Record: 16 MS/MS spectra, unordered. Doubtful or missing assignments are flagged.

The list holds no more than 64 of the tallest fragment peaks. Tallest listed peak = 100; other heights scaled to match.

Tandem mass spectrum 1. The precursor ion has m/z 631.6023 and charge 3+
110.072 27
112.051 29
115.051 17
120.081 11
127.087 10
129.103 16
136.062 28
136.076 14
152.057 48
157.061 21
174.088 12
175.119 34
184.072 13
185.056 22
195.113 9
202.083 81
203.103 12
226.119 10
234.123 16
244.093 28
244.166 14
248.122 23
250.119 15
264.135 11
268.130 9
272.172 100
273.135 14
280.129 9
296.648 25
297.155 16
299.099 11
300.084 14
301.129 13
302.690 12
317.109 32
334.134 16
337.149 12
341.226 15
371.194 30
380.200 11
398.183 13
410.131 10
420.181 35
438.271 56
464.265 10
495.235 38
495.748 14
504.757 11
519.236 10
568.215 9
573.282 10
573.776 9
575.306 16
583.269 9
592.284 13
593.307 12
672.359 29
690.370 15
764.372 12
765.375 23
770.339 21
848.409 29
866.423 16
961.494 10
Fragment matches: {"175.119": "y1 +R", "272.172": "y2 +P", "337.149": "y5²⁺ +PHS(ph)", "770.339": "y6 +P", "568.215": "y9²⁺ +PTS(ph)", "202.083": "b2 +SN", "317.109": "b3 +D", "575.306": "y5-H3PO4", "672.359": "y6-H3PO4", "420.181": "y7-H3PO4²⁺", "519.236": "y9-H3PO4²⁺", "184.072": "b2-H2O", "185.056": "b2-NH3", "299.099": "b3-H2O", "300.084": "b3-NH3", "174.088": "a2", "110.072": "imm(H)"}
Matches:
- SNDQLLSPTS(ph)PPHS(ph)PR (80%)
- SNDQLLSPT(ph)SPPHS(ph)PR (10%)
- SNDQLLSPT(ph)S(ph)PPHSPR (5%)
The site of the modification is ambiguous.

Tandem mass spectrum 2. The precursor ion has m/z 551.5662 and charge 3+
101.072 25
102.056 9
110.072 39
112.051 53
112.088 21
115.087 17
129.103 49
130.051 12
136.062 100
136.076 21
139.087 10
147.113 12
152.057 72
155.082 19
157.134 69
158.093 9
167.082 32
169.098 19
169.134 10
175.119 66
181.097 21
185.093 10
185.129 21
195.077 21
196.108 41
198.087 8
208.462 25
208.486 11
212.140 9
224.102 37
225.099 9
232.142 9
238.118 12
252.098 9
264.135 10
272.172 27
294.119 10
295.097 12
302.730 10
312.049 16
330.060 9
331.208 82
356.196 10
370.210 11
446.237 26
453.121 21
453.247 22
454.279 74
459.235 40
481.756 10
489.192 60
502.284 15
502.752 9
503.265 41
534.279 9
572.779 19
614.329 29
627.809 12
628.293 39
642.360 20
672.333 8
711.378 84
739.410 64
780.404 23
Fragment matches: {"175.119": "y1 +R", "232.142": "y2 +G", "331.208": "y3 +V", "446.237": "y4 +D", "614.329": "y6 +PA", "711.378": "y7 +P", "356.196": "y7²⁺", "185.129": "b2 +LA", "158.093": "y1-NH3", "780.404": "y8-H3PO4", "459.235": "y9-H3PO4²⁺", "502.752": "y10-H3PO4²⁺", "453.247": "b5-H3PO4", "157.134": "a2", "101.072": "imm(Q)", "110.072": "imm(H)", "112.088": "imm(R-NH3)"}
Matches:
- LAQS(ph)ASHS(ph)PPADVGR (90%)
- LAQSAS(ph)HS(ph)PPADVGR (10%)
The site of the modification is ambiguous.
Mods: phosphorylation on S4 and phosphorylation on S8

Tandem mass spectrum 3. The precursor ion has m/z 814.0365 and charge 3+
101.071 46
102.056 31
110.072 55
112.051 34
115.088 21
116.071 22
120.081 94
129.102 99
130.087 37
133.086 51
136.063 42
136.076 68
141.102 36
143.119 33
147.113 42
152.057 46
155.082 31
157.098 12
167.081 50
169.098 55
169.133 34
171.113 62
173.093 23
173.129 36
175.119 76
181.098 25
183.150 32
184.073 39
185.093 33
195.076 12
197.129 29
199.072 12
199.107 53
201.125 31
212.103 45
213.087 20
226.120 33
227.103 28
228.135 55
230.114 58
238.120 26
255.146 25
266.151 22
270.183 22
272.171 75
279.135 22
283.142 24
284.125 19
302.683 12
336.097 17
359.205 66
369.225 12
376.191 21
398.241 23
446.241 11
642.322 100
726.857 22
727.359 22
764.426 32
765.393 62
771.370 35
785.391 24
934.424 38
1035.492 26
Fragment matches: -
Matches: unknown

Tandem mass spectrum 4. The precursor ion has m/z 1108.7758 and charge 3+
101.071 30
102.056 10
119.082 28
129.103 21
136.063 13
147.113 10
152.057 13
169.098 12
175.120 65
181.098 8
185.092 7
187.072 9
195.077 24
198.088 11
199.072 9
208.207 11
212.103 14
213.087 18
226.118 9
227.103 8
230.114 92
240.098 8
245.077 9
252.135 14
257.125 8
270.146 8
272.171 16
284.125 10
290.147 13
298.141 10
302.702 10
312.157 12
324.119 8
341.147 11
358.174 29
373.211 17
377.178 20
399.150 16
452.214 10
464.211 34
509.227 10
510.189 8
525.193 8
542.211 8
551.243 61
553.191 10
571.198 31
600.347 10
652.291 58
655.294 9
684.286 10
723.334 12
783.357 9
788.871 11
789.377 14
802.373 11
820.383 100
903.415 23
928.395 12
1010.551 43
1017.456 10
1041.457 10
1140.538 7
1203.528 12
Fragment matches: {"175.120": "y1 +R", "290.147": "y2 +D", "377.178": "y3 +S", "464.211": "y4 +S", "551.243": "y5 +S", "652.291": "y6 +T", "723.334": "y7 +A", "820.383": "y8 +P", "230.114": "b2 +TQ", "358.174": "b3 +Q", "1041.457": "b10", "802.373": "y8-H2O", "903.415": "y9-H3PO4", "452.214": "y9-H3PO4²⁺", "1017.456": "y10-H3PO4", "1203.528": "y12-H3PO4", "212.103": "b2-H2O", "213.087": "b2-NH3", "341.147": "b3-NH3", "169.098": "PA internal", "187.072": "DA internal", "226.118": "QP internal", "245.077": "ED internal", "252.135": "PAT-H2O internal", "257.125": "QQ internal", "270.146": "PAT internal", "284.125": "PDA internal", "399.150": "PDAD internal", "571.198": "PDADGD internal", "101.071": "imm(Q)", "102.056": "imm(E)"}
Matches:
- TQQPDADGDIVLT(ph)DVEDEGENT(ph)PATSSSDR with an M+2 precursor (99%)
Mods: phosphorylation on T13 and phosphorylation on T22

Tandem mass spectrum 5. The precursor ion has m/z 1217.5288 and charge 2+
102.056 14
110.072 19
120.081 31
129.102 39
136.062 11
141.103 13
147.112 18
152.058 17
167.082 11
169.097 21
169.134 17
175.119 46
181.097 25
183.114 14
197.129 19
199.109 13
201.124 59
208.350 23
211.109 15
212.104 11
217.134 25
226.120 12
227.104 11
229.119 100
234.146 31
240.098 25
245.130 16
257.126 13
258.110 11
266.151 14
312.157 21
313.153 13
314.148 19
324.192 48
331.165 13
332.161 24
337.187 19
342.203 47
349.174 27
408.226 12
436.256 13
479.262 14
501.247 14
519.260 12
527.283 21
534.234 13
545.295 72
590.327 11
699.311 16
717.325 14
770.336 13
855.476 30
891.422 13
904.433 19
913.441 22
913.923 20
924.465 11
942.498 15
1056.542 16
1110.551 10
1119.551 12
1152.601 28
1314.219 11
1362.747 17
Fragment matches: -
Matches: unassigned

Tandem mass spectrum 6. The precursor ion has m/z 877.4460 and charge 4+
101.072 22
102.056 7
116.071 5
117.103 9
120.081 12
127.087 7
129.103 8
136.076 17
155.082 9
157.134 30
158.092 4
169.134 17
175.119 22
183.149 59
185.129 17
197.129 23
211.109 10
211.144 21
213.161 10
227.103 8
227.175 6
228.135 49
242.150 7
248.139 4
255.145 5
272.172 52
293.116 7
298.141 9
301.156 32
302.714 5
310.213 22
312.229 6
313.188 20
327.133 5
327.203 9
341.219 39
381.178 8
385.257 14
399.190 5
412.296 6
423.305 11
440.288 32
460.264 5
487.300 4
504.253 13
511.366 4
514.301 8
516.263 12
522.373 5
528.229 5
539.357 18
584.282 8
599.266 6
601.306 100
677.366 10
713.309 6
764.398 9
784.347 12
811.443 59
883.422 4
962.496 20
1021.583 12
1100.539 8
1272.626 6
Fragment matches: -
Matches: no confident match

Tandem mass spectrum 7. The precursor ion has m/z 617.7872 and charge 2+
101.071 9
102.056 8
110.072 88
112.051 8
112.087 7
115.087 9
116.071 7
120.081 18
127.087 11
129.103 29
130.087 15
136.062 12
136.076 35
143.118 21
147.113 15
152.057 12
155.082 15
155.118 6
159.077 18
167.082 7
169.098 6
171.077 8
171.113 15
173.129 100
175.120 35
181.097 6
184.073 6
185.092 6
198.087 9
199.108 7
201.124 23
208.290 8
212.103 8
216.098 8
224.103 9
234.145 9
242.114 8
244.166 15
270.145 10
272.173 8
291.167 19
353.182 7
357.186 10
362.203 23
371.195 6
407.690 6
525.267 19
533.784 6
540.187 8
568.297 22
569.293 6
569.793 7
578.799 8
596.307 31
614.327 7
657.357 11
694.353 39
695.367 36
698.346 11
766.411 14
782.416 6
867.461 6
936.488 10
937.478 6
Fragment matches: {"147.113": "y1 +K", "234.145": "y2 +S", "291.167": "y3 +G", "362.203": "y4 +A", "525.267": "y5 +Y", "596.307": "y6 +A", "695.367": "y7 +V", "766.411": "y8 +A", "867.461": "y9 +T", "201.124": "b2 +SI", "129.103": "y1-H2O", "130.087": "y1-NH3", "936.488": "y10-H3PO4", "270.145": "b3-H3PO4", "371.195": "b4-H3PO4", "173.129": "a2", "198.087": "AGS-H2O internal", "216.098": "AGS internal", "136.076": "imm(Y)", "937.478": "y10-H3PO4 13C"}
Matches:
- SIS(ph)TAVAYAGSK (95%)
Mods: phosphorylation on S3

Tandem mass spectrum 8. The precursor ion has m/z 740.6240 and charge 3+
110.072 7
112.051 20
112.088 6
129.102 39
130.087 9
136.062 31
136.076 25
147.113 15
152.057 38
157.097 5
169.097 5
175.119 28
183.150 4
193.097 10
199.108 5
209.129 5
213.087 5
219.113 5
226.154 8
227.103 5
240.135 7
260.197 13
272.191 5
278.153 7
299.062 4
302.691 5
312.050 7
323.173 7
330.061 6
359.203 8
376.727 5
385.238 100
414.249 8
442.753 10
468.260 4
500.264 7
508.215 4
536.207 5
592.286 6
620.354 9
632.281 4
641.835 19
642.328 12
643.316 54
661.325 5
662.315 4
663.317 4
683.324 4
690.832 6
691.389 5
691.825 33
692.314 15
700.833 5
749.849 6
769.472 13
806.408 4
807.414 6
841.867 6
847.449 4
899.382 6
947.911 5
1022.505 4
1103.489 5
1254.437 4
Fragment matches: -
Matches: no confident match

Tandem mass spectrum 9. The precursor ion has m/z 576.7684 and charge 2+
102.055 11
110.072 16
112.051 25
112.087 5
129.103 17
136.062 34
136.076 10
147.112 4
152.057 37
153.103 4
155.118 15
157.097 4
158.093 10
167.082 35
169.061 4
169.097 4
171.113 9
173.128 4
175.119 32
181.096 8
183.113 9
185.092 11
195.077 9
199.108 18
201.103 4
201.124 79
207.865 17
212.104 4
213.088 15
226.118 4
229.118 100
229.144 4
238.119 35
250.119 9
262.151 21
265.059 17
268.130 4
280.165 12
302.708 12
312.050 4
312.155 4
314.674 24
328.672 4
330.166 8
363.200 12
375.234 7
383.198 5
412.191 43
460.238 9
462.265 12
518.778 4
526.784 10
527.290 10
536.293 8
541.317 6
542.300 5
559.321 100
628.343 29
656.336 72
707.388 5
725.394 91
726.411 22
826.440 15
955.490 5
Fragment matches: {"175.119": "y1 +R", "262.151": "y2 +S", "375.234": "y3 +I", "462.265": "y4 +S", "559.321": "y5 +P", "280.165": "y5²⁺", "412.191": "y7²⁺ +PS(ph)", "229.118": "b2 +VE", "330.166": "b3 +T", "158.093": "y1-NH3", "628.343": "y6-H3PO4", "314.674": "y6-H3PO4²⁺", "725.394": "y7-H3PO4", "363.200": "y7-H3PO4²⁺", "826.440": "y8-H3PO4", "955.490": "y9-H3PO4", "312.155": "b3-H2O", "201.124": "a2", "157.097": "PS-CO internal", "167.082": "PS-H2O internal", "171.113": "TP-CO internal", "181.096": "TP-H2O internal", "185.092": "PS internal", "199.108": "TP internal", "265.059": "PS(ph) internal", "102.055": "imm(E)", "112.087": "imm(R-NH3)"}
Matches:
- VETPS(ph)PSISR (99%)
Mods: phosphorylation on S5

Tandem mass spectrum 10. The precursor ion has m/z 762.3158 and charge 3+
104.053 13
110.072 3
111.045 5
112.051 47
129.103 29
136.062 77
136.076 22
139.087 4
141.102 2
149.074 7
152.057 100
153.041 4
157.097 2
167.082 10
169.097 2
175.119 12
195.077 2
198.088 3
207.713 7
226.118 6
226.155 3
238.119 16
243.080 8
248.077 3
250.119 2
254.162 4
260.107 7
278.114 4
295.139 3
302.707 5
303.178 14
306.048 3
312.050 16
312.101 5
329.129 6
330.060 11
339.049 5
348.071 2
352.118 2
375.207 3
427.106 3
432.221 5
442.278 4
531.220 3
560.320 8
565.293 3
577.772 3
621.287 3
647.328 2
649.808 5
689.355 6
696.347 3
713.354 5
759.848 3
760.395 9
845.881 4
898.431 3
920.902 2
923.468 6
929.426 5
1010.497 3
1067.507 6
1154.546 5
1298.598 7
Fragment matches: {"175.119": "y1 +R", "303.178": "y2 +Q", "432.221": "y3 +E", "560.320": "y4 +K", "689.355": "y5 +E", "760.395": "y6 +A", "923.468": "y7 +Y", "1010.497": "y8 +S", "1067.507": "y9 +G", "1154.546": "y10 +S", "577.772": "y10²⁺", "621.287": "y11²⁺ +S", "1298.598": "y12 +G", "649.808": "y12²⁺", "759.848": "y14²⁺ +GY", "929.426": "y18²⁺", "260.107": "b2 +MQ", "427.106": "b3 +S(ph)", "920.902": "y18-NH3²⁺", "243.080": "b2-NH3", "329.129": "b3-H3PO4", "226.118": "PAG internal", "278.114": "GYG internal", "104.053": "imm(M)", "136.076": "imm(Y)"}
Matches:
- MQS(ph)PAGNGYGSSGSYAEKEQR with an M+1 precursor (95%)
Mods: phosphorylation on S3

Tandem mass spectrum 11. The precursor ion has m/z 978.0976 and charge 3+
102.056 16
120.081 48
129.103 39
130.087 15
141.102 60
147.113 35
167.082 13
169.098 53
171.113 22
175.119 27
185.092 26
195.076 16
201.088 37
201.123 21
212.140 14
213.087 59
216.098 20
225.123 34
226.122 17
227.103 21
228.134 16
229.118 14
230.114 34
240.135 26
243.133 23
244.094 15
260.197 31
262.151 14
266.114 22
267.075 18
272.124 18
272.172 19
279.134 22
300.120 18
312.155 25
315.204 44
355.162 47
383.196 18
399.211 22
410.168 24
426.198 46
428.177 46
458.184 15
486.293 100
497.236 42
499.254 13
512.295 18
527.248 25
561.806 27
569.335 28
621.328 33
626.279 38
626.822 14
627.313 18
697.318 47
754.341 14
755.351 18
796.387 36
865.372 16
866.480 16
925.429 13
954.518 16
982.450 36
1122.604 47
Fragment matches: -
Matches: no confident match

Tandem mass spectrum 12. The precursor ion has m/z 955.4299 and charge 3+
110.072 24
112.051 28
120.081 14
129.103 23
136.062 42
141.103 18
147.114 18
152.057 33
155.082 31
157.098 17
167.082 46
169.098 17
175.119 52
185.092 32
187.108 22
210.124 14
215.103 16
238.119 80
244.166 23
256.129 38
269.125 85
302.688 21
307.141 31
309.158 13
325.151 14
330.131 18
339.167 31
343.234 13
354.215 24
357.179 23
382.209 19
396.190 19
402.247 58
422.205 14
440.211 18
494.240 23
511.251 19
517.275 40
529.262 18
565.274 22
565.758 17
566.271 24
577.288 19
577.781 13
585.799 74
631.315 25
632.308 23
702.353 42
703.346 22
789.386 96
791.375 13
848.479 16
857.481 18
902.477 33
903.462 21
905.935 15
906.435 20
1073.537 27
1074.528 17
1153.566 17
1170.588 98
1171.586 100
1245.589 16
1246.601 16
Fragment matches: -
Matches: not identified

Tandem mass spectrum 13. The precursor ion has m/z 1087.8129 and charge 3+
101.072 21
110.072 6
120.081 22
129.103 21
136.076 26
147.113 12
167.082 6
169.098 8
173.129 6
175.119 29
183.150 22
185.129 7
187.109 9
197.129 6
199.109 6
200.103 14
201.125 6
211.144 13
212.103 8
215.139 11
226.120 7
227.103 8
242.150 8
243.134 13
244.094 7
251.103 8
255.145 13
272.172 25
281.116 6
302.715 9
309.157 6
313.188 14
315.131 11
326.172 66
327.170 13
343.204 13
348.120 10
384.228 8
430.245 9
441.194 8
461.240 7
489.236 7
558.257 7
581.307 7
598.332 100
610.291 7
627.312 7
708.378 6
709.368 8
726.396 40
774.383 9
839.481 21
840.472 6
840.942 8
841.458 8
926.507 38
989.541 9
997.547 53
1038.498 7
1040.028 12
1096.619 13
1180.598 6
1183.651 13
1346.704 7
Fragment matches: -
Matches: no peptide assigned

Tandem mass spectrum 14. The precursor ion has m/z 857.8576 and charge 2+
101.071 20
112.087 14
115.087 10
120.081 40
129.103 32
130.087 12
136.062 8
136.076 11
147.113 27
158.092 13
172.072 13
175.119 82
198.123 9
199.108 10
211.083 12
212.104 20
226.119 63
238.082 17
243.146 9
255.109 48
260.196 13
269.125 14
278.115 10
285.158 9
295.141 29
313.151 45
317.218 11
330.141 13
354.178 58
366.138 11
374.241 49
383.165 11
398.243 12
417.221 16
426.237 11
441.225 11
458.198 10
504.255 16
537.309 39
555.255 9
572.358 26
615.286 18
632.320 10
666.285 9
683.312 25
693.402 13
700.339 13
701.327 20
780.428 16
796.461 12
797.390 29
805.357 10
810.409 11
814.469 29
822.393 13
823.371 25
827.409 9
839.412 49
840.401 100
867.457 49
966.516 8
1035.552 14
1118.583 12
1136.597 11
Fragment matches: {"147.113": "y1 +K", "260.196": "y2 +L", "317.218": "y3 +G", "374.241": "y4 +G", "537.309": "y5 +Y", "693.402": "y7 +GV", "780.428": "y8 +S", "867.457": "y9 +S", "966.516": "y10 +V", "172.072": "b2 +NG", "129.103": "y1-H2O", "130.087": "y1-NH3", "1035.552": "y11-H3PO4", "1136.597": "y12-H3PO4", "255.109": "b3-H3PO4", "383.165": "b4-H3PO4", "278.115": "YGG internal", "101.071": "imm(Q)", "136.076": "imm(Y)"}
Matches:
- NGT(ph)QTS(ph)VSSGVYGGLK (70%)
- NGT(ph)QT(ph)SVSSGVYGGLK (20%)
- NGTQT(ph)S(ph)VSSGVYGGLK (5%)
The site of the modification is ambiguous.

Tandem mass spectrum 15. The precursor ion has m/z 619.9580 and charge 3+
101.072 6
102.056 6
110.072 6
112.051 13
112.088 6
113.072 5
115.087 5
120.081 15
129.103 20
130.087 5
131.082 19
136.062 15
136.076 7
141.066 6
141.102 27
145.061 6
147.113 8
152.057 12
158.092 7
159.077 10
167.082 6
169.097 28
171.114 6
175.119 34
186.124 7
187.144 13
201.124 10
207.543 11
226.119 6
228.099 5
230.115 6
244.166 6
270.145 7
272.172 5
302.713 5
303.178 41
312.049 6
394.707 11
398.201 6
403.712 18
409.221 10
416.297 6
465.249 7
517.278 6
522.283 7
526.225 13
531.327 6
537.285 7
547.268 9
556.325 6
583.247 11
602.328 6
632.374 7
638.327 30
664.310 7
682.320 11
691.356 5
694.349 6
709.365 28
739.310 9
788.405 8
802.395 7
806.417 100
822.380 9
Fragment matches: -
Matches: unassigned

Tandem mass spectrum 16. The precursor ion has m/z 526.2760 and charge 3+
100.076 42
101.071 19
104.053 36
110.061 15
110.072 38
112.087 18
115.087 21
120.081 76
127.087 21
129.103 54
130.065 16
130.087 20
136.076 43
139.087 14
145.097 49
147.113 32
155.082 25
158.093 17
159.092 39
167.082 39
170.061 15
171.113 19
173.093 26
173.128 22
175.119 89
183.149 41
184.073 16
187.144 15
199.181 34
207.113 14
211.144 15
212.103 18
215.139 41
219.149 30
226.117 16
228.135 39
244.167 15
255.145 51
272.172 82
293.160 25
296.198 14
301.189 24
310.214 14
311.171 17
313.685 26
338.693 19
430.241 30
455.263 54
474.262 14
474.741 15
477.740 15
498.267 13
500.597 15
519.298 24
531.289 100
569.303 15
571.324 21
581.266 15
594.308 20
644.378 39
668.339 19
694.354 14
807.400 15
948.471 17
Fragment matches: -
Matches: unknown

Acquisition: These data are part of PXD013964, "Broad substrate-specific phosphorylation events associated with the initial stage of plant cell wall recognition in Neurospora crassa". Material from Neurospora crassa was analysed. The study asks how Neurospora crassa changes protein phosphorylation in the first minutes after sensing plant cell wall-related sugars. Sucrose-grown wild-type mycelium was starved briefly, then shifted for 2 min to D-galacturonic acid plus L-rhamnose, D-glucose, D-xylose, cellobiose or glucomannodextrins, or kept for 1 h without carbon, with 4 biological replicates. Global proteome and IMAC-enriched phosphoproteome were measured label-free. Acquisition was done on Q Exactive.